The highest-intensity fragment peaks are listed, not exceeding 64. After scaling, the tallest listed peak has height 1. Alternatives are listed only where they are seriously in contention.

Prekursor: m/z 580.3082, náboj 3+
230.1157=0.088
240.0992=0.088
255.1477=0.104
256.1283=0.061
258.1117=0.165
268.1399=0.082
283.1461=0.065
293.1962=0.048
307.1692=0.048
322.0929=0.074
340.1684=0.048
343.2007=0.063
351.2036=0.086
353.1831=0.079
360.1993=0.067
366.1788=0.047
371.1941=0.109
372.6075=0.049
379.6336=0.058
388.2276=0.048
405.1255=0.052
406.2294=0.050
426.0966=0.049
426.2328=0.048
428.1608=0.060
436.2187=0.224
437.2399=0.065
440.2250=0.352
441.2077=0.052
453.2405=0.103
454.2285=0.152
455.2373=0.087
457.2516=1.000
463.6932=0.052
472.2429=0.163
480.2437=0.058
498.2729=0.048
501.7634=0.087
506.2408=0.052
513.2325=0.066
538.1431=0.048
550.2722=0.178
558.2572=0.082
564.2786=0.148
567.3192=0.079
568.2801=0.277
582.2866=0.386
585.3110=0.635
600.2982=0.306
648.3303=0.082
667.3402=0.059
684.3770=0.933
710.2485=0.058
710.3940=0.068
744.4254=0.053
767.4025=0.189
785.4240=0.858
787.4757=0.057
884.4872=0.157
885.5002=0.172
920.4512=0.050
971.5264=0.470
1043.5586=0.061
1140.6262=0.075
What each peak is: 360.1993 is y3 +GQR; 457.2516 is y4 +P; 585.3110 is y5 +Q; 684.3770 is y6 +V; 785.4240 is y7 +T; 884.4872 is y8 +V; 971.5264 is y9 +S; 258.1117 is b2 +EQ; 371.1941 is b3 +L; 472.2429 is b4 +T; 600.2982 is b5 +Q; 440.2250 is y4-NH3; 568.2801 is y5-NH3; 240.0992 is b2-H2O; 353.1831 is b3-H2O; 454.2285 is b4-H2O; 582.2866 is b5-H2O; 230.1157 is a2; 343.2007 is a3; 256.1283 is internal PAS; 426.2328 is internal TVQP
Peptide: EQLTQPASVTVQPGQR
Probability correct: 99%
Chemical formula: C73H123N23O26; Monoisotopic mass: 1737.9010 Da; Cleavages seen: 11 of 15

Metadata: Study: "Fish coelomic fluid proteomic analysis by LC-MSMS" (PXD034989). Digestion enzyme: trypsin. Measurements were performed with timsTOF Pro as the instrument.